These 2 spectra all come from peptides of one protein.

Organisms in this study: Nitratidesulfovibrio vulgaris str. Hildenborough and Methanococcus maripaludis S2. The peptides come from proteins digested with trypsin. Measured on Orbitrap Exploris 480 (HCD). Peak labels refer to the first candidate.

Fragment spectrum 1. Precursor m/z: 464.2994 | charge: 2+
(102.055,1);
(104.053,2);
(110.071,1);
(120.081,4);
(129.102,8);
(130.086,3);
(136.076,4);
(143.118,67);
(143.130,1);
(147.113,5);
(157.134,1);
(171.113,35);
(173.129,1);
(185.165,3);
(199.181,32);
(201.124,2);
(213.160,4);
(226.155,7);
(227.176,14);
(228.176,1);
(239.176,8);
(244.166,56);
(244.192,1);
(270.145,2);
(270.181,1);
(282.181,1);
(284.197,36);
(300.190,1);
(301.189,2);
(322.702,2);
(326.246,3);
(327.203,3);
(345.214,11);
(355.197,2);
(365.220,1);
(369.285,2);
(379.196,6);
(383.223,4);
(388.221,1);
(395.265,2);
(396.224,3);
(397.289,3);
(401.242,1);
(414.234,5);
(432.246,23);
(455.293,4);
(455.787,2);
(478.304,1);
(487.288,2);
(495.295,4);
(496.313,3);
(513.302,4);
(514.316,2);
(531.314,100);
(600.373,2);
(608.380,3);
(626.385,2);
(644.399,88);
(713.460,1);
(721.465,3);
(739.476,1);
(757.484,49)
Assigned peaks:
147.113  y(1)+ +K
244.166  y(2)+ +P
345.214  y(3)+ +T
432.246  y(4)+ +S
531.314  y(5)+ +V
644.399  y(6)+ +I
322.702  y(6)++
757.484  y(7)+ +L
171.113  b(2)+ +GL
284.197  b(3)+ +L
129.102  y(1)-H2O+
130.086  y(1)-NH3+
226.155  y(2)-H2O+
327.203  y(3)-H2O+
414.234  y(4)-H2O+
513.302  y(5)-H2O+
626.385  y(6)-H2O+
739.476  y(7)-H2O+
143.118  a(2)+
455.293  prec-H2O++
455.787  prec-NH3++
185.165  int IV-CO
199.181  int LL-CO
213.160  int IV
227.176  int LL
282.181  int IVS-H2O
300.190  int IVS
326.246  int LIV
401.242  int IVST
228.176  int LL M+1
Leading candidate: GLLIVSTPK, 99%

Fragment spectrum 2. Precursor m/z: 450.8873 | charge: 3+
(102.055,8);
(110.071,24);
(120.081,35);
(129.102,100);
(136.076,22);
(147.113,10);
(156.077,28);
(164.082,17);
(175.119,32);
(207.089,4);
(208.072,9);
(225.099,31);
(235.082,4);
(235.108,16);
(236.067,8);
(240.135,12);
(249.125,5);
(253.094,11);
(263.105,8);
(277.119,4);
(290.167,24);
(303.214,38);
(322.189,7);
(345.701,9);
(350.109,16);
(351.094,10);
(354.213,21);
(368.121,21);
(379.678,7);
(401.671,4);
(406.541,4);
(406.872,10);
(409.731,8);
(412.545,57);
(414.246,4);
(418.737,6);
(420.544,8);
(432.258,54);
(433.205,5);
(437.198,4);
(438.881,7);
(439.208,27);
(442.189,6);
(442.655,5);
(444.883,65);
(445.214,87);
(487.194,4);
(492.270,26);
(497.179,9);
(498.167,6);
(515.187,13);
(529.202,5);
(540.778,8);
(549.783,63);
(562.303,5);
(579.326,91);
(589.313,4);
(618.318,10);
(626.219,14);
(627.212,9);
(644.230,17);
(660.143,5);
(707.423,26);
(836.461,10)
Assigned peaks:
175.119  y(1)+ +R
303.214  y(2)+ +K
432.258  y(3)+ +E
579.326  y(4)+ +F
290.167  y(4)++
707.423  y(5)+ +K
354.213  y(5)++
836.461  y(6)+ +E
418.737  y(6)++
492.270  y(7)++ +F
549.783  y(8)++ +D
618.318  y(9)++ +H
412.545  y(9)+++
253.094  b(2)+ +N[Deamidated]H
368.121  b(3)+ +D
515.187  b(4)+ +F
644.230  b(5)+ +E
414.246  y(3)-H2O+
562.303  y(4)-NH3+
345.701  y(5)-NH3++
409.731  y(6)-H2O++
540.778  y(8)-H2O++
235.082  b(2)-H2O+
236.067  b(2)-NH3+
350.109  b(3)-H2O+
351.094  b(3)-NH3+
497.179  b(4)-H2O+
498.167  b(4)-NH3+
626.219  b(5)-H2O+
627.212  b(5)-NH3+
225.099  a(2)+
487.194  a(4)+
444.883  prec-H2O+++
445.214  prec-NH3+++
235.108  int DF-CO
249.125  int FE-CO
263.105  int DF
277.119  int FE
529.202  int HDFE
102.055  imm. E
110.071  imm. H
120.081  imm. F
Leading candidate: N[Deamidated]HDFEKFEKR, 99%

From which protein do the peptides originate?
Small ribosomal subunit protein uS8 (rps8, Q6LXD8, Methanococcus maripaludis).

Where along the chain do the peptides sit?
NHDFEKFEKR (83-92), GLLIVSTPK (100-108).

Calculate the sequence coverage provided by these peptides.
Coverage by residue: 19 of 130 (15%).